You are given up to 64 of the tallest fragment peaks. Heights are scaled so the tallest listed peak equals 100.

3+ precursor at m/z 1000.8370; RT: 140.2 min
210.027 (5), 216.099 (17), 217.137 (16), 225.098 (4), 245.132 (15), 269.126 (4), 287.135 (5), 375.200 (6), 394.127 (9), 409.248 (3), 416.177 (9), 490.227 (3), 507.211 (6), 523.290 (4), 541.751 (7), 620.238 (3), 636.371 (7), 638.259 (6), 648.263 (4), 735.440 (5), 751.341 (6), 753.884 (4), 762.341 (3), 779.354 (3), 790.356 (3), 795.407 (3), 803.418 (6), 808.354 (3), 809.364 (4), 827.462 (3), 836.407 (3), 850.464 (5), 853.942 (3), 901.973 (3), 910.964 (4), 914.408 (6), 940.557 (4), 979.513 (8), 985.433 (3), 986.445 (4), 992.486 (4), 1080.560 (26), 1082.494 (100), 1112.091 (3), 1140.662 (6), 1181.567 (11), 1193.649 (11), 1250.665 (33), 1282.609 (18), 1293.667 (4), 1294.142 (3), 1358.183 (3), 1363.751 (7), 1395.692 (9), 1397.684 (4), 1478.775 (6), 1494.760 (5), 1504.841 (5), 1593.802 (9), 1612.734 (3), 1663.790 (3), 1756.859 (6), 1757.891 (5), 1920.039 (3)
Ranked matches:
1) NTAESYLGEKVDKAVITVPAYFNDAER - 99%
Mods: none
Theoretical neutral mass: 2999.4876 Da
Intensity explained: 47%
Bond coverage: 14 of 26
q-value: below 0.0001
From protein: Chaperone protein DnaK (dnaK, P45554)
Neutral mass: 2999.489 Da
Interpreted peaks:
- 216.099: b2
- 269.126: b3-H2O
- 287.135: b3
- 375.200: y3
- 416.177: b4
- 490.227: y4
- 541.751: y9(2+)
- 648.263: b6-H2O
- 751.341: y6
- 753.884: b14(2+)
- 762.341: b7-NH3
- 779.354: b7
- 803.418: b15(2+)
- 901.973: b17-NH3(2+)
- 914.408: y7
- 985.433: y8
- 986.445: y8 M+1
- 1082.494: y9
- 1181.567: y10
- 1282.609: y11
- 1395.692: y12
- 1494.760: y13

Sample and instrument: The analysed material came from Staphylococcus aureus. The sample: material: cytoplasmic proteins; method: label-free nanoLC-MS/MS. Proteins were cut into peptides with trypsin.